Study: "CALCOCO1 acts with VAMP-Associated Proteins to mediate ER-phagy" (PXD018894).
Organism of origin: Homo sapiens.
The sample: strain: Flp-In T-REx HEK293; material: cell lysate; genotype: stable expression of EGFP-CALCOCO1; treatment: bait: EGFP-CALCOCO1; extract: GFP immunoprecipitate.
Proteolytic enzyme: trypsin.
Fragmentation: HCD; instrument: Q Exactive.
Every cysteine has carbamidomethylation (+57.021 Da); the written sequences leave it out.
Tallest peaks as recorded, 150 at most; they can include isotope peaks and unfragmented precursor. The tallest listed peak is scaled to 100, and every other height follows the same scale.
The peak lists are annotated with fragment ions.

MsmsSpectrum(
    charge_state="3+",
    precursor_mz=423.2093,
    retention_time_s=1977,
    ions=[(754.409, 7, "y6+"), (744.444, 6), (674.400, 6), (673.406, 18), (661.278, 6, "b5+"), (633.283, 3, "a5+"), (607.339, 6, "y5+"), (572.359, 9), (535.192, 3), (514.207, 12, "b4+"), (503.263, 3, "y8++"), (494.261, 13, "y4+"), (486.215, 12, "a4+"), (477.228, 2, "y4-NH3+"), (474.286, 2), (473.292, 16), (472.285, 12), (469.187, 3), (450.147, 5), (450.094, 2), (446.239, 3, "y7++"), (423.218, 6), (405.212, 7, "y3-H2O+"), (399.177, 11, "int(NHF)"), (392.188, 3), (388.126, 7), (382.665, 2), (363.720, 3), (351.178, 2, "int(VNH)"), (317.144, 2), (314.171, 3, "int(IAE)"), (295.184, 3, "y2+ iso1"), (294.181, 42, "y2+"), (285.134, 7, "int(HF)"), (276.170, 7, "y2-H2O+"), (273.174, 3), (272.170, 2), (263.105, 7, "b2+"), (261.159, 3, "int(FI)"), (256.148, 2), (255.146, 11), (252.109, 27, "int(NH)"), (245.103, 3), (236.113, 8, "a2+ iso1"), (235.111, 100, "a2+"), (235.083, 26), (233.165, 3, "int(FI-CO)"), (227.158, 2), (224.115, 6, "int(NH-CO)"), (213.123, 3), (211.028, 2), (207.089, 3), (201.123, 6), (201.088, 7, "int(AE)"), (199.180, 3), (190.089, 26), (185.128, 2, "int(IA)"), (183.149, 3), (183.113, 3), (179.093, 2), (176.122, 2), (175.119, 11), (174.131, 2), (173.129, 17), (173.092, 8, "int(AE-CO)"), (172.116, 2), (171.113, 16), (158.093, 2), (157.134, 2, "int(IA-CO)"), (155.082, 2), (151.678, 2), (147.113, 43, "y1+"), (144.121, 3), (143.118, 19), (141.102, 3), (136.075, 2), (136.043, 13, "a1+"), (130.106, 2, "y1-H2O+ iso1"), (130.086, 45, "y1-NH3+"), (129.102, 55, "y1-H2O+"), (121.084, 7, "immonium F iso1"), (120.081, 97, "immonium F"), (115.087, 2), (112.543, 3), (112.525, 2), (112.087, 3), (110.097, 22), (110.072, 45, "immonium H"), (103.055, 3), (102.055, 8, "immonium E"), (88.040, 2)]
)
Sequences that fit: {"M[Dioxidation]VNHFIAEFK": 0.85, "anything else": 0.15}
Modifications: dioxidation on M1
Chemical formula: C58H86N14O16S
Calculated monoisotopic mass: 1266.6067 Da
Intensity explained: 66%
Backbone bonds with an ion: 7 of 9
Protein: Heat shock cognate 71 kDa protein (HSPA8, P11142)
Organism: Homo sapiens
Measured neutral mass: 1266.606 Da